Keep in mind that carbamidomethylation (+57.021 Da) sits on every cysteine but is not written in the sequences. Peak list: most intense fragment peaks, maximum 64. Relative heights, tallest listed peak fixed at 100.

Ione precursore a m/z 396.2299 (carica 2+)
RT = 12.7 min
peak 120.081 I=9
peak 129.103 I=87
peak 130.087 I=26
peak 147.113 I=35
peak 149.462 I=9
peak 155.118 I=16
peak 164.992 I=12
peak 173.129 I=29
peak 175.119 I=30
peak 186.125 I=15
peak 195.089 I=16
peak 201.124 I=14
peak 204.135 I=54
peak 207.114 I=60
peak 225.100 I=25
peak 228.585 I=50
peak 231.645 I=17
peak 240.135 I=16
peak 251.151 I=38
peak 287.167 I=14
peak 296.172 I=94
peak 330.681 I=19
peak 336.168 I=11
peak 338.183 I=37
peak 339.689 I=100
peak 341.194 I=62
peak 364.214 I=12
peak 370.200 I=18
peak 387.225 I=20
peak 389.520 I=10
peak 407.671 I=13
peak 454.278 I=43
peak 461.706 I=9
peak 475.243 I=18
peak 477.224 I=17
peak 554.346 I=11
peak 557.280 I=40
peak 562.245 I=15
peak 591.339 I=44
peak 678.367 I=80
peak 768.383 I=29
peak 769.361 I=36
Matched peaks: 147.113 y1 +K | 204.135 y2 +G | 341.194 y3 +H | 454.278 y4 +L | 591.339 y5 +H | 296.172 y5(2+) | 678.367 y6 +S | 339.689 y6(2+) | 201.124 b2 +LS | 338.183 b3 +H | 129.103 y1-H2O | 130.087 y1-NH3 | 186.125 y2-H2O | 330.681 y6-H2O(2+) | 173.129 a2 | 387.225 prec-H2O(2+) | 195.089 internal HG | 225.100 internal SH | 251.151 internal HL | 475.243 internal SHLH
Top hit: LSHLHGK - 0.99
PTMs: none; Chemical formula: C35H58N12O9; Calculated monoisotopic mass: 790.4450 Da; Precursor mass error: +0.3 ppm; Bond coverage: 6 of 6; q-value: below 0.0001; From protein: WD repeat-containing protein 43 (WDR43, Q15061); Species: Homo sapiens; Residues whose order the peaks leave open: none

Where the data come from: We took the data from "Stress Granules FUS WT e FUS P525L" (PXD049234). Source species: Homo sapiens. Conditions of this sample: material: stress granule immunoprecipitate; genotype: FUS P525L; treatment: anti-GFP pull-down (GFP-G3BP1); stress: sodium arsenite 0.5 mM. Proteins were subjected to digestion with trypsin. Fragmentation by HCD; spectra measured on Orbitrap Exploris 480.